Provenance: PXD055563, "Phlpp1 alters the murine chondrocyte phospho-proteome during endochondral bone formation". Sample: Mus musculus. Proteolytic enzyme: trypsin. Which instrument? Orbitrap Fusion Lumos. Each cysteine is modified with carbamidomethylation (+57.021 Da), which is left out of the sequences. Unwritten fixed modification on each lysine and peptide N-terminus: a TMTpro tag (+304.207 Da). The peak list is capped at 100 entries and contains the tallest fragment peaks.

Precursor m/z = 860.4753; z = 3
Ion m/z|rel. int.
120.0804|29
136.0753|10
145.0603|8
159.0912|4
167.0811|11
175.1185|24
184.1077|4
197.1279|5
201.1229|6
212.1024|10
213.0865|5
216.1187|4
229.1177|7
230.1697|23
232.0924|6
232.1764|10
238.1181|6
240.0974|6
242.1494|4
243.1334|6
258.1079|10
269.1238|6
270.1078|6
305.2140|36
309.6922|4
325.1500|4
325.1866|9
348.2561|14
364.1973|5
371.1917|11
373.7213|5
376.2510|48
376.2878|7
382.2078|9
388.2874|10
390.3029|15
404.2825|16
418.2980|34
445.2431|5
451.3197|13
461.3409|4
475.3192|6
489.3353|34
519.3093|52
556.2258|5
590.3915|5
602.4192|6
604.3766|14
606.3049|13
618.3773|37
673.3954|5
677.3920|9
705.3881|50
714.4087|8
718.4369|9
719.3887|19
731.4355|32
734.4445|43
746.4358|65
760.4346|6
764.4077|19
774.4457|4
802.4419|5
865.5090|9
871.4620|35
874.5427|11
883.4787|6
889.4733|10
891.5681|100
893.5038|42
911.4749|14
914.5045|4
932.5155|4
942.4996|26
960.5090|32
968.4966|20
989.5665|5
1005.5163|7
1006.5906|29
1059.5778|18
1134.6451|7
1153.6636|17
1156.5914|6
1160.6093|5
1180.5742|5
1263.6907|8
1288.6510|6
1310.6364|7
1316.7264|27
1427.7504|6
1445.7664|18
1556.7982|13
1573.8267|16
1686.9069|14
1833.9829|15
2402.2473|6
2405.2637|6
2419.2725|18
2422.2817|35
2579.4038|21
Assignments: 120.0804 -> imm. F | 136.0753 -> imm. Y | 175.1185 -> y1+ | 305.2140 -> intact tag | 348.2561 -> a1+ | 371.1917 -> internal LEQ | 376.2510 -> b1+ | 461.3409 -> a2+ | 489.3353 -> b2+ | 618.3773 -> b3+ | 718.4369 -> a4+ | 746.4358 -> b4+ | 865.5090 -> a5+ | 874.5427 -> y5-NH3+ | 891.5681 -> y5+ | 893.5038 -> b5+ | 989.5665 -> b6-NH3+ | 1006.5906 -> b6+ | 1134.6451 -> b7+ | 1153.6636 -> y7+ | 1263.6907 -> b8+ | 1316.7264 -> y8+ | 1427.7504 -> y9-H2O+ | 1445.7664 -> y9+ | 1556.7982 -> b10-NH3+ | 1573.8267 -> b10+ | 1686.9069 -> y11+ | 1833.9829 -> y12+ | 2579.4038 -> precursor+
Proposed peptide: ALEQFLQEYFDGNLKR
Confidence in the match: 99%
Modifications: only the fixed ones
Formula: C106[13C]14H185N25[15N]4O33
Explained intensity: 44%
Backbone bonds with an ion: 12 of 15
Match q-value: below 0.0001
Protein match: Protein disulfide-isomerase A3 (Pdia3, P27773)
Measured neutral mass: 2578.404 Da